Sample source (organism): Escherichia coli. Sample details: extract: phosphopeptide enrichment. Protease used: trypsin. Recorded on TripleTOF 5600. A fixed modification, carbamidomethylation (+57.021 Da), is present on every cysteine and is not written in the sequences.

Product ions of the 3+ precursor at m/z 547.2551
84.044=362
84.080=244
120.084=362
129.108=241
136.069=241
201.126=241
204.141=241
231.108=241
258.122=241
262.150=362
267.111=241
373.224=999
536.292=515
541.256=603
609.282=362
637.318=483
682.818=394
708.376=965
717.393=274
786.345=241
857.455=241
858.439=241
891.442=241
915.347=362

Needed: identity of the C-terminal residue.
Arginine [R].

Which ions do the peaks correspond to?
y3 at 373.224, y4 at 536.292, y5 at 637.318, y6 at 708.376, y10 2+ at 609.282, y11 2+ at 682.818, b2-H2O at 258.122, b7-NH3 at 915.347, precursor-H2O 3+ at 541.256, int(EH) at 267.111, Imm-E-H2O at 84.044, Imm-F at 120.084

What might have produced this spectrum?
1. QFFDEHQATYPTR, 0.99

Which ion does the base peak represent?
m/z 373.224 is labelled y3, which refers to the last 3 residues (PTR), charge 1+.

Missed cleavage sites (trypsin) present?
No, none.